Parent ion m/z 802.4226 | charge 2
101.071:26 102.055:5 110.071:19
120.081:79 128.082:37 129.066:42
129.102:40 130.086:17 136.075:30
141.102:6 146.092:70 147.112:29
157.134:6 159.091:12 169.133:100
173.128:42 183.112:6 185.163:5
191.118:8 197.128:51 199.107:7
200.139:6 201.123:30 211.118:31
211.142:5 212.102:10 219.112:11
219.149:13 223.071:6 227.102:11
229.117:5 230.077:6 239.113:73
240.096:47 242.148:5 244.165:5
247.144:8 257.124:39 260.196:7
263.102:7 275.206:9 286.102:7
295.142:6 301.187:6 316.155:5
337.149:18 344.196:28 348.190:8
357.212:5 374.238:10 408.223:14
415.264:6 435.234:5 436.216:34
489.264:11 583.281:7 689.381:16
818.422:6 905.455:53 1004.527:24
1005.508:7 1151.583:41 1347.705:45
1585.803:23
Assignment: QQPVFVSESIDNLK [99%]
Formula: C71H114N18O24
Bonds covered: 10 of 13
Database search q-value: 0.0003
Order not fixed by the main ion series: P3-V4, S9-I10
Matched peaks:
101.071:26 [a1] 102.055:5 [imm(E)] 110.071:19 [?]
120.081:79 [imm(F)] 128.082:37 [?] 129.066:42 [?]
129.102:40 [y1-H2O] 130.086:17 [y1-NH3] 136.075:30 [?]
141.102:6 [?] 146.092:70 [?] 147.112:29 [y1]
157.134:6 [?] 159.091:12 [?] 169.133:100 [PV-CO internal]
173.128:42 [SI-CO internal] 183.112:6 [SI-H2O internal] 185.163:5 [?]
191.118:8 [?] 197.128:51 [PV internal] 199.107:7 [?]
200.139:6 [?] 201.123:30 [SI internal] 211.118:31 [?]
211.142:5 [?] 212.102:10 [?] 219.112:11 [?]
219.149:13 [VF-CO internal] 223.071:6 [?] 227.102:11 [?]
229.117:5 [ID internal] 230.077:6 [DN internal] 239.113:73 [b2-H2O]
240.096:47 [b2-NH3] 242.148:5 [?] 244.165:5 [?]
247.144:8 [VF internal] 257.124:39 [b2] 260.196:7 [y2]
263.102:7 [?] 275.206:9 [?] 286.102:7 [?]
295.142:6 [?] 301.187:6 [?] 316.155:5 [?]
337.149:18 [b3-NH3] 344.196:28 [PVF internal] 348.190:8 [?]
357.212:5 [y3-NH3] 374.238:10 [y3] 408.223:14 [?]
415.264:6 [?] 435.234:5 [b4-H2O] 436.216:34 [b4-NH3]
489.264:11 [y4] 583.281:7 [b5-NH3] 689.381:16 [y6]
818.422:6 [y7] 905.455:53 [y8] 1004.527:24 [y9]
1005.508:7 [?] 1151.583:41 [y10] 1347.705:45 [y12]
1585.803:23 [?]

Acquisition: The digesting enzyme was trypsin. The instrument was Q Exactive. Peaks come from MaxQuant's processed lists, in which most multiply charged fragments are given as 1+.